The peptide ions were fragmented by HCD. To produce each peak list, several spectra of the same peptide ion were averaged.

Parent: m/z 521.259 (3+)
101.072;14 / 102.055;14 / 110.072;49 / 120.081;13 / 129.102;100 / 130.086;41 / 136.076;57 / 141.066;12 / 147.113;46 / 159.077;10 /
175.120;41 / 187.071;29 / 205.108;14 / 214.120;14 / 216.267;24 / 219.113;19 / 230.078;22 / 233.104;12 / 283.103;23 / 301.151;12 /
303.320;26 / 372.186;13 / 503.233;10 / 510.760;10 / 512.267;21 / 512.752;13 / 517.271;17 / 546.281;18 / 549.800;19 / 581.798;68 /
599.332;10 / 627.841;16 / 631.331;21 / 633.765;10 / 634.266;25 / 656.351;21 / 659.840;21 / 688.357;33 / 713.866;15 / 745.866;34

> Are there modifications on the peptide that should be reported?
Yes, this peptide has deamidation on N2 and oxidation on M8.

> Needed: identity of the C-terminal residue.
Lysine (K).

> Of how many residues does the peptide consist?
It has 15 residues.

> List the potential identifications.
AN(+0.98)GGVAAM(+15.99)DKINQQK
Reliability: high, 99%

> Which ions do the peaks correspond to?
147.113 y1, 517.271 y4, 510.760 y8^2, 546.281 y9^2, 581.798 y10^2, 631.331 y11^2, 659.840 y12^2, 688.357 y13^2, 745.866 y14^2, 187.071 b2, 129.102 y1-H2O, 130.086 y1-NH3, 549.800 y10-CH4SO^2, 599.332 y11-CH4SO^2, 627.841 y12-CH4SO^2, 656.351 y13-CH4SO^2, 713.866 y14-CH4SO^2, 283.103 b4-H2O, 159.077 a2, 214.120 internal-GGV, 230.078 internal-N(+0.98)GG, 101.072 immonium Q

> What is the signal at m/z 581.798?
At m/z 581.798 the ion is y10^2, which denotes the last 10 residues (AAMDKINQQK), charge 2+.

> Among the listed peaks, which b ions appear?
b2.